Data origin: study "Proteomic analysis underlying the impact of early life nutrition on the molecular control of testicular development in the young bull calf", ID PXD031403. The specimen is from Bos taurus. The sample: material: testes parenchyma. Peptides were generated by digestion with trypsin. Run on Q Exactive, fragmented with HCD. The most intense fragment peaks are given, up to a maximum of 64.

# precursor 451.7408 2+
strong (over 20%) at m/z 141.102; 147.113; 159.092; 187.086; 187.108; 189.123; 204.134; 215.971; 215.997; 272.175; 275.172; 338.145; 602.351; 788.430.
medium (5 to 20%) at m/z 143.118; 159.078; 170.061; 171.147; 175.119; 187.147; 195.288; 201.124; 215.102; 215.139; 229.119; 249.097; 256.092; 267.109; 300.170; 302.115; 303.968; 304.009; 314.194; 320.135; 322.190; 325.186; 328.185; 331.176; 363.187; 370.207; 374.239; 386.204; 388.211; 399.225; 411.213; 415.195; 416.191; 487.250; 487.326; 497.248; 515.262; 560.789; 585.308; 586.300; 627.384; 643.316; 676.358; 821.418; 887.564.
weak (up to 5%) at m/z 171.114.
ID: WDNLVQK (strong, 85%); else GPGFGVQAGL (very weak, 5%)
The fragments do not clearly separate these candidates.
Modified residues: none
Mass error: +1.4 ppm
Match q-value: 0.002
From protein: Dystrophin (DMD, A0AAA9T1N8)
Protein's organism: Bos taurus
Ion assignments, assuming the first: [(147.113, "y1"), (275.172, "y2"), (374.239, "y3"), (487.326, "y4"), (302.115, "b2"), (159.092, "Imm-W")]